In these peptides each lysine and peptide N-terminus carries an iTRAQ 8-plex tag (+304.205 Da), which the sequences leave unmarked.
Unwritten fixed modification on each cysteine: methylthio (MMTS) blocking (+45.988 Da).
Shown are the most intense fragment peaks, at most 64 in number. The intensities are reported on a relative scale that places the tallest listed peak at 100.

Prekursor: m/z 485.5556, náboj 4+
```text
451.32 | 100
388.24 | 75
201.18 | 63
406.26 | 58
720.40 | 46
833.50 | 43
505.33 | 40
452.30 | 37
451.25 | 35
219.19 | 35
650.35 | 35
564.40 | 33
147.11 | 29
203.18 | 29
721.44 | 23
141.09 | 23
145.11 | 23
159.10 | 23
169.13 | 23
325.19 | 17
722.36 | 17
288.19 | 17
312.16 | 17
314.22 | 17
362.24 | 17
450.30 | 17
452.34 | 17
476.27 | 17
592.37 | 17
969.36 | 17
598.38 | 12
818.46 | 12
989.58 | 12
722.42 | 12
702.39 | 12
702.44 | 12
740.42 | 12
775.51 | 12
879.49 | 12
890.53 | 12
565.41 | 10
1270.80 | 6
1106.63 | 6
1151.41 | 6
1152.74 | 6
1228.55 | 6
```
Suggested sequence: TVSQIISLQTLK
Confidence: 0.99
Modifications: only the fixed ones | Formula: C73[13C]14H155N21[15N]2O25 | Calculated monoisotopic mass: 1938.1975 Da | Bond coverage: 6 of 11 | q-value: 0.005 | Taxon: Homo sapiens | Neutral mass: 1938.193 Da | Order not shown by the fragments: Q4-I5, I6-T10
Identified fragments:
406.26  b1
451.32  y1
505.33  b2
564.40  y2
592.37  b3
775.51  y4-H2O
833.50  b5

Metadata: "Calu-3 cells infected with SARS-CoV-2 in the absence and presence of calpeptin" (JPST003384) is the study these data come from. organism=Homo sapiens. Digestion was done with trypsin. Instrument used: TripleTOF 5600.